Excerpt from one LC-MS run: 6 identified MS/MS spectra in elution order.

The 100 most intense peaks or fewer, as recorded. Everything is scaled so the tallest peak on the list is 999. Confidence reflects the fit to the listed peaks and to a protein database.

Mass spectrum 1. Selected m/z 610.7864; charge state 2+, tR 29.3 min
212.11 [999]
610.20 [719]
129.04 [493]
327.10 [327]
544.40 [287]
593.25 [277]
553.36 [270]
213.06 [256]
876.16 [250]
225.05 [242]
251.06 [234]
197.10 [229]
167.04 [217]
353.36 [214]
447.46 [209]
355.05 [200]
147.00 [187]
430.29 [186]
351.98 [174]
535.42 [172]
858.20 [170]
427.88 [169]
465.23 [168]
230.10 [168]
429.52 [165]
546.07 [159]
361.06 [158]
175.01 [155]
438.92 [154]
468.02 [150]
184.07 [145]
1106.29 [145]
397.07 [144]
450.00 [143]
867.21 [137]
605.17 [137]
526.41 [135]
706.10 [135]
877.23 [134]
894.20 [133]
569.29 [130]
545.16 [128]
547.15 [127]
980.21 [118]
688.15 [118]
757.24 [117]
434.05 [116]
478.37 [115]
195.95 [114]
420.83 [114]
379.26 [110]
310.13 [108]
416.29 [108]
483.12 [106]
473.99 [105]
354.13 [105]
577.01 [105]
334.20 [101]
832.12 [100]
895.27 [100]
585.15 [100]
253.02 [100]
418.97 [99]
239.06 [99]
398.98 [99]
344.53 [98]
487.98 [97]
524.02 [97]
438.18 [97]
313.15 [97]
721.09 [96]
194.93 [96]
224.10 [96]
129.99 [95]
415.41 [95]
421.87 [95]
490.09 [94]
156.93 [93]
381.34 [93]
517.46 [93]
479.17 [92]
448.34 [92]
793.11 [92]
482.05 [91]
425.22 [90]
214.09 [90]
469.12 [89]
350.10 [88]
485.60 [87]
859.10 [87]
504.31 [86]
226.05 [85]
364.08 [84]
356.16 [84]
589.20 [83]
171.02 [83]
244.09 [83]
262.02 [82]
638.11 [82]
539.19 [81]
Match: HSKDHTSTPNP, 0.99
PTMs: none; Chemical formula: C50H77N17O19; From protein: Ankyrin-1 (ANK1, P16157)
Peak identities: 230.10 -> y2, 327.10 -> y3, 225.05 -> b2, 605.17 -> b5, 212.11 -> y2-H2O, 310.13 -> y3-NH3, 197.10 -> a2

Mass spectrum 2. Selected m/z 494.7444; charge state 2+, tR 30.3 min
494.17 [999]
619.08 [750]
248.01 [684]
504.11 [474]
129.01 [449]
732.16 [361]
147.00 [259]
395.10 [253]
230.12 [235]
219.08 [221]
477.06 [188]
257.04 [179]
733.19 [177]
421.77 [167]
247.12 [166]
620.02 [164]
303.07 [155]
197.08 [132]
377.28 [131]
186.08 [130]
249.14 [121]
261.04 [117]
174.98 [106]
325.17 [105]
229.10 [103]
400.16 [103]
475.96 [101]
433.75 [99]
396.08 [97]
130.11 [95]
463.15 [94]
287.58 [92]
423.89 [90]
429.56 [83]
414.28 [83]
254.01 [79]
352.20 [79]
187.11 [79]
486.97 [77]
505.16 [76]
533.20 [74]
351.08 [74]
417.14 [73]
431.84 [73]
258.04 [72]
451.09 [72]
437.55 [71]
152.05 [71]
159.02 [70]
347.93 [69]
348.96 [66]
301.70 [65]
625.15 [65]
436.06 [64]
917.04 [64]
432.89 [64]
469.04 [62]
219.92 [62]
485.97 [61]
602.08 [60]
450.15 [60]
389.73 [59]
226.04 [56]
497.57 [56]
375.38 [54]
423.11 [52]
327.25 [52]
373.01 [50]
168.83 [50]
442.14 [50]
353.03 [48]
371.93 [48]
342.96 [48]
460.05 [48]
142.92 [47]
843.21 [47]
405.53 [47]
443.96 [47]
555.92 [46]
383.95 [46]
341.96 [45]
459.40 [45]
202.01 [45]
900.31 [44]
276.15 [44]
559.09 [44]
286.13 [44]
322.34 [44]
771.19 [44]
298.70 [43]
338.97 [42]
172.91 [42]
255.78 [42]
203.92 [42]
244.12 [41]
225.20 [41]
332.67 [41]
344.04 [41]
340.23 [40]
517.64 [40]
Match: AGQLDSNQR, 0.99
PTMs: none; Chemical formula: C38H65N15O16; From protein: Neuron navigator 1 (NAV1, Q8NEY1)
Peak identities: 174.98 -> y1, 303.07 -> y2, 417.14 -> y3, 504.11 -> y4, 619.08 -> y5, 732.16 -> y6, 129.01 -> b2, 257.04 -> b3, 602.08 -> y5-NH3, 843.21 -> y7-NH3, 900.31 -> y8-NH3, 229.10 -> a3, 505.16 -> y4 isotope, 620.02 -> y5 isotope, 733.19 -> y6 isotope

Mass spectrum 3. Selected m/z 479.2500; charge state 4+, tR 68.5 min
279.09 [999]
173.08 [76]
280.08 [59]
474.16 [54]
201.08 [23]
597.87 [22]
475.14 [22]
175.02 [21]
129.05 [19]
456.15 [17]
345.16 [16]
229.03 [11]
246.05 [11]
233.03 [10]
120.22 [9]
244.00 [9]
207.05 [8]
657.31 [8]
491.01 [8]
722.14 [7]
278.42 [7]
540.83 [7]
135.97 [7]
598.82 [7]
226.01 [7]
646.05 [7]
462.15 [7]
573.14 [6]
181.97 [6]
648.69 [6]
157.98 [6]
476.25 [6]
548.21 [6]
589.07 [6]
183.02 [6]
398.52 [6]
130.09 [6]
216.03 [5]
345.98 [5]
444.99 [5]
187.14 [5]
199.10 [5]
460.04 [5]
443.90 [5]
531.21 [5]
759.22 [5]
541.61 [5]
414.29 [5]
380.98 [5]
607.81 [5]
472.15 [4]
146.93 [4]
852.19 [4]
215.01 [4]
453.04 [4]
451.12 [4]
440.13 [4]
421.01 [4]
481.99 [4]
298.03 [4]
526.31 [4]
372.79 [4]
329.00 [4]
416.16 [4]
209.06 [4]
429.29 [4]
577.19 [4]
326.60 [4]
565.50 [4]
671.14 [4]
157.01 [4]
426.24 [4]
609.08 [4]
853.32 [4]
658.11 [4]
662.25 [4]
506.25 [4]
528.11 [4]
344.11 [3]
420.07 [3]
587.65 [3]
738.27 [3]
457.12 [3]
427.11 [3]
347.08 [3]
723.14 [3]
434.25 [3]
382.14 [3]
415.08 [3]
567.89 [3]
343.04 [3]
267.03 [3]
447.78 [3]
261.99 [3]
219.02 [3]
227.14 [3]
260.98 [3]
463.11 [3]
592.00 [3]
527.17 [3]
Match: VDKTLEQHENFVEVAR, 0.90
PTMs: none; Chemical formula: C83H132N24O28; From protein: Ankyrin-1 (ANK1, P16157)
Peak identities: 175.02 -> y1, 173.08 -> y3^2, 474.16 -> y4, 279.09 -> b5^2, 597.87 -> b10^2, 475.14 -> y4 isotope

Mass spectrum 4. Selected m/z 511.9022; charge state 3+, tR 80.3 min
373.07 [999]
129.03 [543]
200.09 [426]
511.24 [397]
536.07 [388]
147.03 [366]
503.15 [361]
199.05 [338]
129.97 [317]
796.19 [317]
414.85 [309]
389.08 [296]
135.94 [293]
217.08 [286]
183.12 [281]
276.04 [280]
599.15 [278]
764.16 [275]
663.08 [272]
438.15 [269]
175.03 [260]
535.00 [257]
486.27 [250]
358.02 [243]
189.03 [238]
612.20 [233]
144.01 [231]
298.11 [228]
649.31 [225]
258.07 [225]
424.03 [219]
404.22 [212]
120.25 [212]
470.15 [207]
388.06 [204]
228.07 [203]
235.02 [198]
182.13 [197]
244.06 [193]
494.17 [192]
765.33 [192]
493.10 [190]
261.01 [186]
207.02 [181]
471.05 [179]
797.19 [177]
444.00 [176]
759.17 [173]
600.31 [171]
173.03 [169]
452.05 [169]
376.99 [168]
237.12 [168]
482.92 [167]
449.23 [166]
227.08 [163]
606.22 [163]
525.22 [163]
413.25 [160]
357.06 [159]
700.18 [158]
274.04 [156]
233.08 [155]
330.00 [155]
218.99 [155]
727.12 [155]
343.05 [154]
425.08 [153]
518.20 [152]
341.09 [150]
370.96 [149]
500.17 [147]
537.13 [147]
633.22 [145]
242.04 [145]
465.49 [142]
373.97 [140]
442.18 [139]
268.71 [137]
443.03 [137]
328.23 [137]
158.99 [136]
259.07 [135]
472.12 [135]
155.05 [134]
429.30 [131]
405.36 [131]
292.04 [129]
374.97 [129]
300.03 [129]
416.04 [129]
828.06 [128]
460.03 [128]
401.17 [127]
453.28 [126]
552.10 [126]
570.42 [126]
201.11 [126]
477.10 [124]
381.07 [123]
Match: DTVFSGVTGAM[+15.9949]SM[+15.9949]AK, 0.99
PTMs: oxidation on M11 and oxidation on M13; Chemical formula: C63H104N16O24S2; From protein: Perilipin-4 (PLIN4, Q96Q06)
Peak identities: 147.03 -> y1, 452.05 -> y4, 599.15 -> y5, 727.12 -> y7, 414.85 -> y8^2, 536.07 -> y11^2, 217.08 -> b2, 404.22 -> b8^2, 129.03 -> y1-H2O, 200.09 -> y2-H2O, 199.05 -> b2-H2O, 189.03 -> a2

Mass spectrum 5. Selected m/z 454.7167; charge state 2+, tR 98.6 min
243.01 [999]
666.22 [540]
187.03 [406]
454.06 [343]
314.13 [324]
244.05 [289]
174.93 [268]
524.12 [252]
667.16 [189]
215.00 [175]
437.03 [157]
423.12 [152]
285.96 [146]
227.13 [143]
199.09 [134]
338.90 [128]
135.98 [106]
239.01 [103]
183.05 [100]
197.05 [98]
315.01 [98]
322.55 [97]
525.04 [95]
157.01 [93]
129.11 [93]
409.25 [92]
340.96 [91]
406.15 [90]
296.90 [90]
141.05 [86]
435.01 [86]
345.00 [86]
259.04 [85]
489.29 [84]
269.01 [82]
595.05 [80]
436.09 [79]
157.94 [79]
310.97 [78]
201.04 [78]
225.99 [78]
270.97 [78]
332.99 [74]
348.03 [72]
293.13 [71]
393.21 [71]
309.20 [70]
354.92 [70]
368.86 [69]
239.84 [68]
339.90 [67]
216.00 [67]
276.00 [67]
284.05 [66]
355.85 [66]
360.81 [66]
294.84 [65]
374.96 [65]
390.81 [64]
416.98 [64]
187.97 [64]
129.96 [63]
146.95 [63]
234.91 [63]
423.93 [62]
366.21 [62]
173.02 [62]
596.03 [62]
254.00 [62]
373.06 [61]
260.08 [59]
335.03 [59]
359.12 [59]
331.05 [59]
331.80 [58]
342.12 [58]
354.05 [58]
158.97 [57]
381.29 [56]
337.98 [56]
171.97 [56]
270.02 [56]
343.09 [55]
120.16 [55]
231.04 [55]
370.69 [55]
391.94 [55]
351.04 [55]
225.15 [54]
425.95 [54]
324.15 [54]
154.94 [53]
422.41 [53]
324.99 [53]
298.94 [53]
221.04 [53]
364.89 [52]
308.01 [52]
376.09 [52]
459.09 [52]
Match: KNTQM[+15.9949]DR, 0.95
PTMs: oxidation on M5; Chemical formula: C34H61N13O14S; From protein: Acetoacetyl-CoA synthetase (AACS, Q86V21)
Peak identities: 174.93 -> y1, 437.03 -> y3, 666.22 -> y5, 243.01 -> b2, 157.01 -> y1-H2O, 225.99 -> b2-NH3, 215.00 -> a2, 667.16 -> y5 isotope

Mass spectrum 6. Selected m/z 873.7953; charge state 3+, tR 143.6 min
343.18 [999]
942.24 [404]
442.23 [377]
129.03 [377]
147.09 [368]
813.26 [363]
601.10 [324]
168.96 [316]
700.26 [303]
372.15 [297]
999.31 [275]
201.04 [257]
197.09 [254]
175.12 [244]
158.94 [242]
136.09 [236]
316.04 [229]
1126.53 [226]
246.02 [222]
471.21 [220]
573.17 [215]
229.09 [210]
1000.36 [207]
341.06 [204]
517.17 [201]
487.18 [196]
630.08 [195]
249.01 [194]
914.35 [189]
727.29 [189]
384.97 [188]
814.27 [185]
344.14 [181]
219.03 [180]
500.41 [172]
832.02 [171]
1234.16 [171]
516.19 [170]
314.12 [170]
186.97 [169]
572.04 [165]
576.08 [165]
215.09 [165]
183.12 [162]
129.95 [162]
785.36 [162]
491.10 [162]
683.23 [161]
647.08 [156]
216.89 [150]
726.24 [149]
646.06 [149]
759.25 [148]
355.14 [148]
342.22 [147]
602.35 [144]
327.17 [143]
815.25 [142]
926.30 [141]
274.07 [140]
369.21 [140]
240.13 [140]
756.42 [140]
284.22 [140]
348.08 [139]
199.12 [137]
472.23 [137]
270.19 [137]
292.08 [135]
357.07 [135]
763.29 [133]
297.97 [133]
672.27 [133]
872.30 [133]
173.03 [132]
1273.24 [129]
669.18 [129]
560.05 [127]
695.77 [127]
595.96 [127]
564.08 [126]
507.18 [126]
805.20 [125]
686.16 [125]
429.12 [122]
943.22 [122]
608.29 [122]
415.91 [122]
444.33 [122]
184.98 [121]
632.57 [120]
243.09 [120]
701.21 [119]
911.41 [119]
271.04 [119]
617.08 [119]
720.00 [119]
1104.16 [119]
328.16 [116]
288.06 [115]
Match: SRDIEVLEGM[+15.9949]SLFAELSGNLVPVK, 0.99
PTMs: oxidation on M10; Chemical formula: C115H191N29O38S; From protein: Ankyrin-1 (ANK1, P16157)
Peak identities: 147.09 -> y1, 246.02 -> y2, 343.18 -> y3, 442.23 -> y4, 669.18 -> y6, 726.24 -> y7, 926.30 -> y9, 1126.53 -> y11, 601.10 -> b5, 700.26 -> b6, 942.24 -> b8, 999.31 -> b9, 500.41 -> b9^2, 129.03 -> y1-H2O, 813.26 -> y8 or b7, 701.21 -> b6 isotope, 943.22 -> b8 isotope, 1000.36 -> b9 isotope

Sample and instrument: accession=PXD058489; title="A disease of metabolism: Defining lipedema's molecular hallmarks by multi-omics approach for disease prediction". The sample comes from Homo sapiens. Experimental condition: run type: fraction series; material: subcutaneous adipose tissue; fraction: gel slice 1. The digesting enzyme was trypsin. The measurements were made on Orbitrap Fusion Lumos. Fragment tolerance: 0.5 m/z.